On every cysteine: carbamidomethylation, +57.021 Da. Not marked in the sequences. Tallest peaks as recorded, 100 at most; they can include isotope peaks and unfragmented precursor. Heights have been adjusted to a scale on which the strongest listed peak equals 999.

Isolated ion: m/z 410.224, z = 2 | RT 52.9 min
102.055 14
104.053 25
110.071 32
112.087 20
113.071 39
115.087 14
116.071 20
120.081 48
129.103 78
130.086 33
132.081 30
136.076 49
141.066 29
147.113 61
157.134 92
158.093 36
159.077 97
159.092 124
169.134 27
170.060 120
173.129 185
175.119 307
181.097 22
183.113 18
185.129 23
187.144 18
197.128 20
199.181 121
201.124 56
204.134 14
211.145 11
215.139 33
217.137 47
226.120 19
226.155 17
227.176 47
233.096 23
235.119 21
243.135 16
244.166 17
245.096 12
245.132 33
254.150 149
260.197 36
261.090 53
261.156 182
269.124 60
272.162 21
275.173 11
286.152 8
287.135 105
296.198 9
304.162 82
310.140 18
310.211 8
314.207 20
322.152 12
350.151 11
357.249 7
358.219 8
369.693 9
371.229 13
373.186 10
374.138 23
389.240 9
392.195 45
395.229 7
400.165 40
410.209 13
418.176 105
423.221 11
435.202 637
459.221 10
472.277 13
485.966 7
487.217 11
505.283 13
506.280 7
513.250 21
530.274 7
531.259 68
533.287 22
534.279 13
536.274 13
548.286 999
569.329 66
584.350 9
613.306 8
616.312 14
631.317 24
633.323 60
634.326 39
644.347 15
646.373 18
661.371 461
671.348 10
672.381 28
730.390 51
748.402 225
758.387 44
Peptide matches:
* ASLLMER	99%
Modified residues: none | Chemical formula: C34H62N10O11S | Matched intensity: 68% | Backbone bonds with an ion: 6 of 6 | Protein: Tubulin alpha chain (g.28695, A0A1B6G7P2) | Protein positions: 150-156 | Order not shown by the fragments: none
Interpreted peaks: 175.119 (y1); 304.162 (y2); 435.202 (y3); 548.286 (y4); 661.371 (y5); 748.402 (y6); 159.077 (b2); 272.162 (b3); 158.093 (y1-NH3); 286.152 (y2-H2O); 287.135 (y2-NH3); 418.176 (y3-NH3); 530.274 (y4-H2O); 531.259 (y4-NH3); 644.347 (y5-NH3); 730.390 (y6-H2O); 141.066 (b2-H2O); 254.150 (b3-H2O); 244.166 (a3); 173.129 (int(SL-CO)); 183.113 (int(SL-H2O)); 199.181 (int(LL-CO)); 201.124 (int(SL)); 217.137 (int(LM-CO)); 227.176 (int(LL)); 233.096 (int(ME-CO)); 245.132 (int(LM)); 261.090 (int(ME)); 296.198 (int(SLL-H2O)); 314.207 (int(SLL)); 358.219 (int(LLM)); 102.055 (imm(E)); 104.053 (imm(M)); 112.087 (imm(R-NH3))

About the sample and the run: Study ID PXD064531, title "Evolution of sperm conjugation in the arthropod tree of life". Conditions of this sample: organism: Lepyronia quadrangularis; material: spermatostyles (pooled from several males); extract: SDS-PAGE gel slice, in-gel tryptic digest; fraction: gel slice 2. Protease for the digest: trypsin. For these measurements the instrument was Orbitrap Fusion Lumos.